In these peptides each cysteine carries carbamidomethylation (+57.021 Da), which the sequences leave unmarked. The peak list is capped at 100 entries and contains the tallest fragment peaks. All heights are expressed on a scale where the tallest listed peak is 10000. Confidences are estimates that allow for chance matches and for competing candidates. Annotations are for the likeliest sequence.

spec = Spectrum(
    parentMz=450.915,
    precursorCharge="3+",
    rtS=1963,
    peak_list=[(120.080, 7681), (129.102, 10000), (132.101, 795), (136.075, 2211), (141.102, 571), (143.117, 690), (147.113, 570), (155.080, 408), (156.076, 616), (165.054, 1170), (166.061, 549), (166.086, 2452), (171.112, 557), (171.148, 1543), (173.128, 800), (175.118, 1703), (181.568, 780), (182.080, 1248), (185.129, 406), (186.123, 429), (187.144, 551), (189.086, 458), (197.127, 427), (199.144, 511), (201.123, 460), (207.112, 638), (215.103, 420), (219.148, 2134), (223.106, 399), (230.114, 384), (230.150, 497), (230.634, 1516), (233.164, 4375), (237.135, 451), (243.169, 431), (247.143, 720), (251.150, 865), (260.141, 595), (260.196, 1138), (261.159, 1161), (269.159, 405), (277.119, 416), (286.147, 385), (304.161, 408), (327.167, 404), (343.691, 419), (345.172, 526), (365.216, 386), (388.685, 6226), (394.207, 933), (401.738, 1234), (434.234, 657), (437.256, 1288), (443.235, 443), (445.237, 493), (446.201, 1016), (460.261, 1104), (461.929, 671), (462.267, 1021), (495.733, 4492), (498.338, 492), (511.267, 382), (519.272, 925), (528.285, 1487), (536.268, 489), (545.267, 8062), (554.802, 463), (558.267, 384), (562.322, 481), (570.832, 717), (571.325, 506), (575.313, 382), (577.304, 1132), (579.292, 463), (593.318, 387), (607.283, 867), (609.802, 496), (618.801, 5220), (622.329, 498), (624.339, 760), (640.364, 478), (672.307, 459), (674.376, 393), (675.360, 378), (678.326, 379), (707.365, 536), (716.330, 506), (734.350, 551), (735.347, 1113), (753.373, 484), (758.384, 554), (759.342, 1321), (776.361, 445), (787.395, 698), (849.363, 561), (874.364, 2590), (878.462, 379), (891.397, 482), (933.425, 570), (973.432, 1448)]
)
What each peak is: 132.101 is y1; 260.196 is y2; 462.267 is y4; 577.304 is y5; 878.462 is y8; 345.172 is b3; 675.360 is b6; 445.237 is b8++; 243.169 is y2-NH3; 327.167 is b3-H2O
First choice: KDTKTTVDAMKL
Chance of being right: 0.90
Runners-up: none
Formula: C57H103N15O20S
Explained intensity: 6%
Cleavages seen: 7 of 11
Source protein: Charged multivesicular body protein 5 (CHMP5, Q9NZZ3)
Residues: 100-111
Neutral mass: 1349.723 Da
Order taken from the database: K1-T3, A9-M10

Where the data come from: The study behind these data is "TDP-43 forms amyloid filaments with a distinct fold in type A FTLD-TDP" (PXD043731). The sample was prepared from Homo sapiens. Proteins were cut into peptides with chymotrypsin. Acquired on Orbitrap Eclipse with HCD.